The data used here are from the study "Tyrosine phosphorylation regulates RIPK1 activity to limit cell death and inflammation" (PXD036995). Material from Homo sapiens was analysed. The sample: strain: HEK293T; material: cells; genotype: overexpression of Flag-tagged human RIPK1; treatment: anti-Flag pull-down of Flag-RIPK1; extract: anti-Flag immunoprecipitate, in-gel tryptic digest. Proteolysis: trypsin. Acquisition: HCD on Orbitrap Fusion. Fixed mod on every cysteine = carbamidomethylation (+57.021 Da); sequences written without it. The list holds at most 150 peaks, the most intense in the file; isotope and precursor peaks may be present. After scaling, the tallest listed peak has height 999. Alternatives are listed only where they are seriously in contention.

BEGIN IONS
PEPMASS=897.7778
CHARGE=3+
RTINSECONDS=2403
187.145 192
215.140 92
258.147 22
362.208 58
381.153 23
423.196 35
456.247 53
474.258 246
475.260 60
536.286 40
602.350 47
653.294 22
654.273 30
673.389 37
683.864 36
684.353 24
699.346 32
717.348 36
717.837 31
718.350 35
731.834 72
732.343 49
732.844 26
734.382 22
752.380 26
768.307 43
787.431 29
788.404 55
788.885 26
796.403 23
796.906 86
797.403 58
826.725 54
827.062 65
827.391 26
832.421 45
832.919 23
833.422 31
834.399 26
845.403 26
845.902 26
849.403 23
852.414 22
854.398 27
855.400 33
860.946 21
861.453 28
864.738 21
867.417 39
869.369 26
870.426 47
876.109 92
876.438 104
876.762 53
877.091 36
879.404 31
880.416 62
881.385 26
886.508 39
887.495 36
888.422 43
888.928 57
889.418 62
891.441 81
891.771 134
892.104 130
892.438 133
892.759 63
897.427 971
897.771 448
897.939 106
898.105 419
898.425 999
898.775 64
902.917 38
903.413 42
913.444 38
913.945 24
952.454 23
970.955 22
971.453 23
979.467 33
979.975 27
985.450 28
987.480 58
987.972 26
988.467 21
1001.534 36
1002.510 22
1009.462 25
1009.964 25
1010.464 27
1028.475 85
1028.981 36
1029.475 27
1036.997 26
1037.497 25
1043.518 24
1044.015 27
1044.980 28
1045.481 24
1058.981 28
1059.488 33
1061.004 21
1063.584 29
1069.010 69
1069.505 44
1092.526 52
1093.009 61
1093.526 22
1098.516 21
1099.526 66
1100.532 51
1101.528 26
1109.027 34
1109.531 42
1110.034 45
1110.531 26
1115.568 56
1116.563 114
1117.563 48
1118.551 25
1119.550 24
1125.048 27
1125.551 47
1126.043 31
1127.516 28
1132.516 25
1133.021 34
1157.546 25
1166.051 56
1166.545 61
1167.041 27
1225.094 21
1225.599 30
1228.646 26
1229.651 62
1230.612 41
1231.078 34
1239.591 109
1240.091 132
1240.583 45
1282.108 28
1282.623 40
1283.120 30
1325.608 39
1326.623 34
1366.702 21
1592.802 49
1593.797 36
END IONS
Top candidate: KNGGTLYYMAPEHLNDVN(+0.98)AKPTEK [high]
Calculated monoisotopic mass: 2690.3010 Da
Precursor error: +3.9 ppm
Bonds covered: 15 of 23
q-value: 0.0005
Protein: Receptor-interacting serine/threonine-protein kinase 1 (RIPK1, Q13546)
Species: Homo sapiens
Precursor neutral mass: 2690.312 Da
Order not shown by the fragments: G3-L6, Y8-M9, P11-E12, P21-K24
Peak labels: 258.15 [y_2-H2O+]; 456.25 [y_4-H2O+]; 474.26 [y_4+]; 475.26 [y_4+ isotope]; 602.35 [y_5+]; 673.39 [y_6+]; 683.86 [y_12++]; 717.35 [b_7-NH3+]; 731.83 [b_13++]; 732.34 [b_13++ isotope]; 732.84 [b_13++ 2nd isotope]; 734.38 [b_7+]; 788.40 [y_7+]; 796.91 [y_14++]; 797.40 [y_14++ isotope]; 832.42 [y_15++]; 832.92 [y_15++ isotope]; 833.42 [y_15++ 2nd isotope]; 845.40 [b_15++]; 845.90 [b_15++ isotope]; 880.42 [b_8-NH3+]; 887.50 [y_8+]; 888.93 [y_16-H2O++]; 889.42 [y_16-NH3++]; 897.77 [parent+++]; 898.11 [parent+++ isotope]; 902.92 [b_16++]; 903.41 [b_16++ isotope]; 952.45 [b_17++]; 970.96 [y_17-NH3++]; 971.45 [y_17-NH3++ isotope]; 979.47 [y_17++]; 979.98 [y_17++ isotope]; 1002.51 [y_9+]; 1028.48 [b_9+]; 1029.48 [b_9+ isotope]; 1061.00 [y_18++]; 1099.53 [b_10+]; 1100.53 [b_10+ isotope]; 1101.53 [b_10+ 2nd isotope]; 1109.03 [y_19-NH3++]; 1109.53 [y_19-NH3++ isotope]; 1110.03 [y_19-NH3++ 2nd isotope]; 1110.53 [y_19-NH3++ 3rd isotope]; 1116.56 [y_10+]; 1117.56 [y_10+ isotope]; 1225.09 [y_22++]; 1225.60 [y_22++ isotope]; 1229.65 [y_11+]; 1282.11 [y_23++]; 1325.61 [b_12+]; 1326.62 [b_12+ isotope]; 1366.70 [y_12+]; 1592.80 [y_14+]; 1593.80 [y_14+ isotope]